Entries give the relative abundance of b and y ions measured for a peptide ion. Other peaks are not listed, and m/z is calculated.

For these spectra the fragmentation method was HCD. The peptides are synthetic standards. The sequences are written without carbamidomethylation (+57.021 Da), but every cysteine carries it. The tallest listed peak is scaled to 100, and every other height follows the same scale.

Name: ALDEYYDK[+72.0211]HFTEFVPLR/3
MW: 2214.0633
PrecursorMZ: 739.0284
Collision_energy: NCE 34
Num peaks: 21
175.119 46 y1
185.128 43 b2
288.203 4 y2
300.155 27 b3
385.256 82 y3
429.198 3 b4
484.324 17 y4
573.309 18 y9^2
631.393 29 y5
673.367 16 y10^2
730.880 6 y11^2
760.435 26 y6
812.412 18 y12^2
861.483 63 y7
893.944 17 y13^2
958.465 7 y14^2
1008.551 100 y8
1015.978 25 y15^2
1145.610 75 y9
1345.726 12 y10
1460.753 15 y11

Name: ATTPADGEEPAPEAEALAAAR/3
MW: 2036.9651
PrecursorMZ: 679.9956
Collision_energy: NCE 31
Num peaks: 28
173.092 13 b2
175.119 37 y1
246.156 6 y2
317.193 18 y3
351.201 3 y7^2
388.230 38 y4
442.230 13 b5
499.767 100 y10^2
501.314 21 y5
572.352 37 y6
583.812 4 y12^2
614.278 1 b7
701.394 41 y7
743.321 11 b8
772.431 65 y8
872.363 17 b9
882.924 5 y18^2
901.474 25 y9
933.447 8 y19^2
969.416 1 b10
998.527 69 y10
1040.453 12 b11
1069.564 9 y11
1137.506 1 b12
1166.616 8 y12
1266.548 1 b13
1295.659 1 y13
1337.586 1 b14

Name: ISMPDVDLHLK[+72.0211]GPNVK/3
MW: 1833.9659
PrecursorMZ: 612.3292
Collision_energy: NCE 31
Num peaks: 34
147.113 20 y1
201.123 46 b2
246.181 5 y2
332.164 1 b3
357.711 1 y6^2
360.224 1 y3
429.217 1 b4
457.277 10 y4
482.782 9 y8^2
504.745 1 b9^2
514.298 21 y5
539.324 12 y9^2
544.244 1 b5
561.287 1 b10^2
596.838 5 y10^2
643.312 1 b6
646.372 17 y11^2
661.345 2 b11^2
703.886 18 y12^2
714.414 20 y6
738.382 2 b13^2
752.412 100 y13^2
758.339 1 b7
817.932 15 y14^2
827.499 22 y7
861.448 7 y15^2
964.557 17 y8
1008.482 1 b9
1077.641 4 y9
1121.566 2 b10
1192.668 9 y10
1291.737 1 y11
1406.764 1 y12
1503.817 3 y13